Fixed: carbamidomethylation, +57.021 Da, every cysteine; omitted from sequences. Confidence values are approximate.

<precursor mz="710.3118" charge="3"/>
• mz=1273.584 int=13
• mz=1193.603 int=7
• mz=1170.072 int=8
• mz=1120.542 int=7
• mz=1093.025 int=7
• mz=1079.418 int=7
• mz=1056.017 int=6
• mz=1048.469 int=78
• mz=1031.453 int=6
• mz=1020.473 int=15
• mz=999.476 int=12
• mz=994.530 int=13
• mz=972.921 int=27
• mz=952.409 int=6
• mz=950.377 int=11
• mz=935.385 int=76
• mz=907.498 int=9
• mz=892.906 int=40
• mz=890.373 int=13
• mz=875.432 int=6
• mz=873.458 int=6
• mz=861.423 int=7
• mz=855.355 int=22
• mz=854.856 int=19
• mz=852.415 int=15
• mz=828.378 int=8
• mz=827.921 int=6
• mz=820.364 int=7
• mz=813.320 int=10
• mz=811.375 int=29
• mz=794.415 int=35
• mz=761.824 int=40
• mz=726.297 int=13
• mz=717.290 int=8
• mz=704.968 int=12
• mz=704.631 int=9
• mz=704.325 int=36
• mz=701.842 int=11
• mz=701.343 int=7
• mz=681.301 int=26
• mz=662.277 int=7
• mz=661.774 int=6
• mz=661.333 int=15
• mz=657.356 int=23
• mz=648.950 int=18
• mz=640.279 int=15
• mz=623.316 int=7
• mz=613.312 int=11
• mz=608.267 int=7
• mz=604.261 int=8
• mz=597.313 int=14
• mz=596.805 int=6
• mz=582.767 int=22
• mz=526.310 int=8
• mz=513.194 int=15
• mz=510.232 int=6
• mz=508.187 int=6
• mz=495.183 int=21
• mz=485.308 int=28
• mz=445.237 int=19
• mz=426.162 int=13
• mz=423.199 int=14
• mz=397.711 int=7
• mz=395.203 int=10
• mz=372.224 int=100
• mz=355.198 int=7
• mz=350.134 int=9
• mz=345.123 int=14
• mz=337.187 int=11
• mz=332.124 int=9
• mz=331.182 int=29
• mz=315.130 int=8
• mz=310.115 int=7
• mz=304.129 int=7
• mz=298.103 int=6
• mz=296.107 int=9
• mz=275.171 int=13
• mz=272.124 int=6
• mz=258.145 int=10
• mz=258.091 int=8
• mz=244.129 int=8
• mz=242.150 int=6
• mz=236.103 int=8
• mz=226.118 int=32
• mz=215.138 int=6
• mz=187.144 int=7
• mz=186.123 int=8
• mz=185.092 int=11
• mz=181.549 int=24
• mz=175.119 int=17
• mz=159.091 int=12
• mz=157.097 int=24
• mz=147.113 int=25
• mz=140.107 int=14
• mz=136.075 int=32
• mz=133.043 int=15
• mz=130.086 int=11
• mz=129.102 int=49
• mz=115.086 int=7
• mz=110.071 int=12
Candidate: SPCYVDKN[Deamidated]CDLDVACRR
Match probability: 99%
Modified residues: deamidation on N8; Elemental formula: C85H137N27O31S3; Calculated monoisotopic mass: 2127.9136 Da; Precursor error: -0.0 ppm; Share of listed intensity explained: 25%; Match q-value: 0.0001; Precursor neutral mass: 2127.914 Da; Order taken from the database: V5-D6, C9-D10, L11-D12, V13-R16
Labelled peaks: {"imm. C(cam)": 133.043, "imm. Y": 136.075, "a(2)": 157.097, "y(1)": 175.119, "b(2)": 185.092, "y(5)²⁺": 331.182, "b(3)": 345.123, "y(7)²⁺": 445.237, "b(4)": 508.187, "y(9)²⁺": 582.767, "y(10)²⁺": 640.279, "y(15)³⁺": 648.950, "y(16)³⁺": 681.301, "y(11)²⁺": 704.325, "parent-NH3³⁺": 704.631, "parent-NH3³⁺ iso1": 704.968, "y(13)²⁺": 811.375, "y(14)²⁺": 892.906, "y(15)²⁺": 972.921}

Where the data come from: Organisms in this study: Escherichia coli and Homo sapiens. Conditions of this sample: strain: A549; material: cells; treatment: no fixation; dose: 1 mM labeling reagent; time: 30 min labeling; medium: Ham's F-12K with 10% FBS. Digest: trypsin. Note that the data were acquired on Orbitrap Eclipse with HCD fragmentation.